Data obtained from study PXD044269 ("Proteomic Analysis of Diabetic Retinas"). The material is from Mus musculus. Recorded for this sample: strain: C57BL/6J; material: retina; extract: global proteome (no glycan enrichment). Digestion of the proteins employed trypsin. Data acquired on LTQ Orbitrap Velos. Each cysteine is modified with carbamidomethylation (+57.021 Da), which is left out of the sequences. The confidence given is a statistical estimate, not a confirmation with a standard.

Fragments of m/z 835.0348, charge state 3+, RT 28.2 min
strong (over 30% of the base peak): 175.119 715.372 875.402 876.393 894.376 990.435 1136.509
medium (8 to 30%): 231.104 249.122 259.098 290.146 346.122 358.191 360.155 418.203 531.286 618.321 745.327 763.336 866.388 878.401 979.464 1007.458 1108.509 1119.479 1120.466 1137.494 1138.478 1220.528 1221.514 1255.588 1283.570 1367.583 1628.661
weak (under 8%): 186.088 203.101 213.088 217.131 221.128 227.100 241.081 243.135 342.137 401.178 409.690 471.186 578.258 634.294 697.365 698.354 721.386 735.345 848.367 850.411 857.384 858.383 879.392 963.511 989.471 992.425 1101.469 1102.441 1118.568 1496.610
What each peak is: y1 = 175.119, y2 = 290.146, y3 = 418.203, y4 = 531.286, y5 = 618.321, y6 = 715.372, y6++ = 358.191, y7 = 875.402, y8 = 990.435, y9 = 1119.479, y10 = 1220.528, y11 = 1367.583, y12 = 1496.610, b4 = 578.258, b6 = 763.336, b7 = 894.376, b8 = 1007.458, b9 = 1136.509, b10 = 1283.570, y3-NH3 = 401.178, y6-H2O = 697.365, y6-NH3 = 698.354, y7-H2O = 857.384, y7-NH3 = 858.383, y9-H2O = 1101.469, y9-NH3 = 1102.441, b2-H2O = 241.081, b6-H2O = 745.327, a6 = 735.345, a8 = 979.464, a9 = 1108.509, int GQ = 186.088, int FT-CO = 221.128, int IE = 243.135, int FT = 249.122, int TED = 346.122
Hits:
1. EEYRGQMIEFTEDCPSLQDR (very high)
PTMs: only the fixed ones
Chemical formula: C104H159N29O39S2
Bond coverage: 15 of 19
Organism: Mus musculus
Residues whose order the peaks leave open: E1-R4, G5-Q6